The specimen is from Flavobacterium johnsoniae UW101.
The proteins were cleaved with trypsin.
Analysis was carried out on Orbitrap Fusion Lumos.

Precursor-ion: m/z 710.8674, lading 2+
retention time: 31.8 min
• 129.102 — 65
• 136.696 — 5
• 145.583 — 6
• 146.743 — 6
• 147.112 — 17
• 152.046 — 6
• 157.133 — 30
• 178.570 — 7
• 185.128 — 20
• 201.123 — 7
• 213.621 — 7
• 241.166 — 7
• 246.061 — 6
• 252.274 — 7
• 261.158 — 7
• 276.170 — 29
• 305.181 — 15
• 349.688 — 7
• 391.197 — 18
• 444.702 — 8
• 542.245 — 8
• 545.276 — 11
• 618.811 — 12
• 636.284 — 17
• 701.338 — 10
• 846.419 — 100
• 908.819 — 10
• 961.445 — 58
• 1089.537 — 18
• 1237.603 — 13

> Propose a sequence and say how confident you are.
AIFKDPITDDGTK
Estimated confidence: near certain

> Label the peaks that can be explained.
mz,ion
129.102,y(1)-H2O
147.112,y(1)
157.133,a(2)
185.128,b(2)
261.158,IF internal
276.170,FK internal
305.181,y(3)
391.197,FKD internal
542.245,PITDD internal
545.276,y(10)++
618.811,y(11)++
636.284,y(6)
846.419,y(8)
961.445,y(9)
1089.537,y(10)

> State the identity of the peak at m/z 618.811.
m/z 618.811: y(11)++, the last 11 residues (FKDPITDDGTK), charge 2+.

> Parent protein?
Nicotinamide phosphoribosyltransferase (Fjoh_0745, A5FLZ1), residues 415 to 427.

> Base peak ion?
You are looking at y(8) at m/z 846.419, which corresponds to the last 8 residues (PITDDGTK), charge 1+.